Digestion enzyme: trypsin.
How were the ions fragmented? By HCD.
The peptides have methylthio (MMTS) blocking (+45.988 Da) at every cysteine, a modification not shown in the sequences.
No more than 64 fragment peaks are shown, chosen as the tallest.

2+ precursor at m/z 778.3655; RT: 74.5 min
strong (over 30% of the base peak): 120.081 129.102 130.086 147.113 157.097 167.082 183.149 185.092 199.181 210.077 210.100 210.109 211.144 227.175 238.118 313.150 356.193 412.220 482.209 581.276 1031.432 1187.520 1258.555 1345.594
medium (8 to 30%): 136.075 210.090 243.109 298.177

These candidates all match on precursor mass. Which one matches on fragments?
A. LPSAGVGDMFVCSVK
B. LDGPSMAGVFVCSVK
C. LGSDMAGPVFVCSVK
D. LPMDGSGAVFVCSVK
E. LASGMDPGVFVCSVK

A

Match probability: 99%
Labelled peaks: 120.08 (immonium F); 129.10 (y1-H2O); 130.09 (y1-NH3); 147.11 (y1); 157.10 (internal GV); 167.08 (internal PS-H2O); 183.15 (a2); 185.09 (internal PS); 211.14 (b2); 298.18 (b3); 313.15 (internal PSAG); 412.22 (internal PSAGV); 482.21 (y4); 581.28 (y5); 1031.43 (y9); 1187.52 (y11); 1258.56 (y12); 1345.59 (y13)